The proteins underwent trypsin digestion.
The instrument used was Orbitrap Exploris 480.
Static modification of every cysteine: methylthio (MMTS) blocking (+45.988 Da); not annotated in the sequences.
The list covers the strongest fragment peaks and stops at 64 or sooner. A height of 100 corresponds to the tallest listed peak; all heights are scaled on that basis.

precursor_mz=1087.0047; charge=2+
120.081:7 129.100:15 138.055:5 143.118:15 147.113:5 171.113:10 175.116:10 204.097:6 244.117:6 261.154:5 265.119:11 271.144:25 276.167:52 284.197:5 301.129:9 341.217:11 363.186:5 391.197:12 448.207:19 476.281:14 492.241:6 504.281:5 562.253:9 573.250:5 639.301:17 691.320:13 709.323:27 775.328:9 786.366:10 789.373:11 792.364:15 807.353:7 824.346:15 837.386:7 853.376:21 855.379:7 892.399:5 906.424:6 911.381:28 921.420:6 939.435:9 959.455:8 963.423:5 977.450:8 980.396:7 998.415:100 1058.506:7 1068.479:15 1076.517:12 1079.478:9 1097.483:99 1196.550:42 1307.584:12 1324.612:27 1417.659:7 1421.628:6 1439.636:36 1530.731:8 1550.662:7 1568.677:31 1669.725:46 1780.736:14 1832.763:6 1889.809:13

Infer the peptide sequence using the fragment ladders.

Precursor (2+) at m/z 1087.0047: neutral mass 2171.995 Da.

y series read C-terminus first; origin at water plus a proton (19.018):
y1 175.116: +156.098 = R
y2 276.167: +101.051 = T
y3 391.197: +115.030 = D
y4 448.207: +57.010 = G
y5 562.253: +114.046 = N
y6 709.323: +147.070 = F
y7 824.346: +115.023 = D
y8 911.381: +87.035 = S
y9 998.415: +87.034 = S
y10 1097.483: +99.068 = V
y11 1196.550: +99.067 = V
y12 1324.612: +128.062 = Q
y13 1439.636: +115.024 = D
y14 1568.677: +129.041 = E
y15 1669.725: +101.048 = T
y17 1889.809: +220.084 = a gap that fits G + Y (order open)
The whole peptide (MH+) lies 283.19 above the last y ion, matching residues not identified by this step

From the N-terminus, the b series, with one proton (1.007) as its origin:
b2 171.113: +170.106 = a gap that fits A + V, or G + L/I (order open)
b3 284.197: +113.084 = L/I
b4 341.217: +57.020 = G
b5 504.281: +163.064 = Y
b 977.450: +473.169 = residues not identified by this step
b 1076.517: +99.067 = V

These steps get as far as [170.106]LGYTEDQVVSSDFNGDTR, leaving the gaps open. L stands for leucine or isoleucine, which have the same mass.

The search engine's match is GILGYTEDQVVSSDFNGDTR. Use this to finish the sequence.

170.106 = GI (calculated 170.106)
The whole peptide comes to 2171.997 Da, against 2171.995 measured.

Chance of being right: 0.99
Fragment ions:
mz,ion
120.081,F immonium
143.118,a2+
171.113,b2+
175.116,y1+
265.119,int YT
276.167,y2+
284.197,b3+
341.217,b4+
391.197,y3+
448.207,y4+
504.281,b5+
562.253,y5+
691.320,y6-H2O+
709.323,y6+
824.346,y7+
911.381,y8+
959.455,b9-H2O+
977.450,b9+
980.396,y9-H2O+
998.415,y9+
1058.506,y19++
1076.517,b10+
1079.478,y10-H2O+
1097.483,y10+
1196.550,y11+
1307.584,y12-NH3+
1324.612,y12+
1421.628,y13-H2O+
1439.636,y13+
1550.662,y14-H2O+
1568.677,y14+
1669.725,y15+
1889.809,y17+